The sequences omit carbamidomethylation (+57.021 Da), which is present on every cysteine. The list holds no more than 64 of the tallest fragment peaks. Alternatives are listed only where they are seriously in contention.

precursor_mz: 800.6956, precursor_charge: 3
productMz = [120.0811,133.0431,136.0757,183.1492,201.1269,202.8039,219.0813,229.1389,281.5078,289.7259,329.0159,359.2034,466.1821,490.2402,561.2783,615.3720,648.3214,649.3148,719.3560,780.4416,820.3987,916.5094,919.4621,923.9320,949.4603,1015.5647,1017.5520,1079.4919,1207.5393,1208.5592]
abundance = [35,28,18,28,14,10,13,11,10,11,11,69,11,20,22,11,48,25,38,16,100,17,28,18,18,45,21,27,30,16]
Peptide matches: {"DMNDTLTSALMGACVTASAMPSR": "90%"}
Formula: C95H162N28O36S4
Monoisotopic mass: 2399.0589 Da
Error: +2.5 ppm
Intensity explained: 55%
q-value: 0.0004
Residues whose order the peaks leave open: D1-M11, G12-A13, P21-R23
Assigned peaks: 820.3987 y8, 359.2034 y3, 648.3214 y6, 719.3560 y7, 1207.5393 y12, 919.4621 y9, 133.0431 immonium C(cam), 1079.4919 y10, 561.2783 y5, 490.2402 y4, 219.0813 a2

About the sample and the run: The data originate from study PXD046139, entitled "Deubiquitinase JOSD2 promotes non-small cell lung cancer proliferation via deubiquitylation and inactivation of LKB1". Organism(s): Homo sapiens. The study asks how the deubiquitinase JOSD2 promotes non-small cell lung cancer growth, and it identifies LKB1 as a substrate whose kinase activity JOSD2 suppresses. enzyme=trypsin. The instrument in this experiment was Q Exactive Plus; ions were fragmented by HCD.